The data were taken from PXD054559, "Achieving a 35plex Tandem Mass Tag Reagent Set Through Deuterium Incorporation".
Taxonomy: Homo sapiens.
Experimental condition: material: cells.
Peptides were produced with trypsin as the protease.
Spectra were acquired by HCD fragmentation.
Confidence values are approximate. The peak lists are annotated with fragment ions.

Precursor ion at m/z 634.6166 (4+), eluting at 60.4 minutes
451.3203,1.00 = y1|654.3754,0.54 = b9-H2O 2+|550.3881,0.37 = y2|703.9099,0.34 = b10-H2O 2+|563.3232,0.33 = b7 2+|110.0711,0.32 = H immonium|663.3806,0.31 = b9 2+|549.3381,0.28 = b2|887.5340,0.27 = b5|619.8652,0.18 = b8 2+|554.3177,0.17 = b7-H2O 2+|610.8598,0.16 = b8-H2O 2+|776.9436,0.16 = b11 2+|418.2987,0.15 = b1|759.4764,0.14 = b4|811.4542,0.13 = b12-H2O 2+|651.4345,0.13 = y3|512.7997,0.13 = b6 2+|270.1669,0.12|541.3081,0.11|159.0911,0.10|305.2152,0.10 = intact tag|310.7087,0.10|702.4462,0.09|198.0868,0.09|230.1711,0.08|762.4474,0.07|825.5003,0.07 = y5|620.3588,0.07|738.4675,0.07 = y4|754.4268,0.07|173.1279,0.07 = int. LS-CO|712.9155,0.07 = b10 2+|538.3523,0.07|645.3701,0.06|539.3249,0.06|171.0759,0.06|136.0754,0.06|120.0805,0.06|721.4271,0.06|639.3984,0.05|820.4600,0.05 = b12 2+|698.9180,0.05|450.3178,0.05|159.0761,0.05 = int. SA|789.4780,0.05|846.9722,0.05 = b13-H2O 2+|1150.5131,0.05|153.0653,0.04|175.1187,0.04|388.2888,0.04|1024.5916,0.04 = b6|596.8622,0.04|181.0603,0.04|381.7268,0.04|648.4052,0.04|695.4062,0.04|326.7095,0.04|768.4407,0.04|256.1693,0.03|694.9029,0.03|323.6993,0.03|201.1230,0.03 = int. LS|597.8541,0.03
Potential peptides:
  [TMTpro]-IMPIQHTLSVQSASSTVK[TMTpro] (99%)
Calculated mass: 2534.4387 Da
Matched intensity: 73%
Cleavages seen: 16 of 17
Organism: Homo sapiens
Neutral mass: 2534.437 Da